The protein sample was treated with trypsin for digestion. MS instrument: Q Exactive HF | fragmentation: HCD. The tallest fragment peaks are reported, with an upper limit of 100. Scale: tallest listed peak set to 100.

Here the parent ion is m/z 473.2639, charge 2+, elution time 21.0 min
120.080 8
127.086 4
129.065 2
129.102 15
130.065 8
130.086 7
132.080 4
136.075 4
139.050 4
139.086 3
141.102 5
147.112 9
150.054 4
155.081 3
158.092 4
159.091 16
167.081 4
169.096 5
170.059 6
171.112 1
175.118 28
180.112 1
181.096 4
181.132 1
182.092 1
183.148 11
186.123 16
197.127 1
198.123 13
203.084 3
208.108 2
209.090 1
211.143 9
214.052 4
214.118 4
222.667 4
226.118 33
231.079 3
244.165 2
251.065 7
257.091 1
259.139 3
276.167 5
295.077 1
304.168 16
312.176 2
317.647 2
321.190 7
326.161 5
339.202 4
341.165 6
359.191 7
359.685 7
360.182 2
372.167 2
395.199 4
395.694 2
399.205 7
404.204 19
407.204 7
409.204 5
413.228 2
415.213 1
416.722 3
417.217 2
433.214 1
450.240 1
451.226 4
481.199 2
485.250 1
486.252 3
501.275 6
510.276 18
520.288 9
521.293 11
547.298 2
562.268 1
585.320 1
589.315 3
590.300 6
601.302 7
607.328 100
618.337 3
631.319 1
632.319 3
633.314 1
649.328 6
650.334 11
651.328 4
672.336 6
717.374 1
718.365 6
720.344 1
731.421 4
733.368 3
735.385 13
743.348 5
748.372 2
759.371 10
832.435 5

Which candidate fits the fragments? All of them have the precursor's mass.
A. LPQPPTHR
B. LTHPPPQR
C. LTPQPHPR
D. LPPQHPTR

Answer: A (LPQPPTHR).

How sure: high, 99%
Fragment ions: 158.092 -> y1-NH3+, 175.118 -> y1+, 183.148 -> a2+, 211.143 -> b2+, 304.168 -> y5++, 312.176 -> y2+, 321.190 -> b3-H2O+, 339.202 -> b3+, 359.191 -> y6-H2O++, 359.685 -> y6-NH3++, 413.228 -> y3+, 416.722 -> y7++, 433.214 -> internal PPTH, 510.276 -> y4+, 589.315 -> y5-H2O+, 590.300 -> y5-NH3+, 607.328 -> y5+, 717.374 -> y6-H2O+, 718.365 -> y6-NH3+, 735.385 -> y6+, 832.435 -> y7+